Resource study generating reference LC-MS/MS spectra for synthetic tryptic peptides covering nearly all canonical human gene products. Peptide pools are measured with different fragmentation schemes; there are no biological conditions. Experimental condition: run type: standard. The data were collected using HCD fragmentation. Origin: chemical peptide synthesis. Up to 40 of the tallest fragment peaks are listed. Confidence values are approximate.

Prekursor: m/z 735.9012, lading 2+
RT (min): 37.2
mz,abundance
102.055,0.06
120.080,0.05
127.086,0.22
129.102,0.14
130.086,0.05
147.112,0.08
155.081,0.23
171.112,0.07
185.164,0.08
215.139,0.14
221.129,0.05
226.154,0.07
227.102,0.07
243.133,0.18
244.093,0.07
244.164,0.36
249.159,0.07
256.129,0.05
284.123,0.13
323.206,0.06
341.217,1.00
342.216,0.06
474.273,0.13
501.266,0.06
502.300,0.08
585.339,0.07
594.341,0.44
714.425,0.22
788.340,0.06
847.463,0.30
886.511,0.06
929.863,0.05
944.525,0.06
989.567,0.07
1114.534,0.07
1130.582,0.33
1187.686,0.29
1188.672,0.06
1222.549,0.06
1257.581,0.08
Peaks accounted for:
ion	m/z
y1	147.112
y2	244.164
y3	341.217
y6	714.425
y8	989.567
y10	1187.686
y10^2	594.341
b2	155.081
b3	284.123
b10	1130.582
y1-H2O	129.102
y1-NH3	130.086
y2-H2O	226.154
y3-H2O	323.206
y10-H2O^2	585.339
a2	127.086
a3	256.129
internal-PE	227.102
internal-KPYL	502.300
imm. E	102.055
imm. F	120.080
Peptide matches: {"GPEPTFKPYLPPK": 0.99}
Chemical formula: C72H107N15O18
Calculated monoisotopic mass: 1469.7919 Da
Mass error: -2.7 ppm
Explained intensity: 70%
Order taken from the database: G1-P2, P4-T5, F6-K7, P8-L10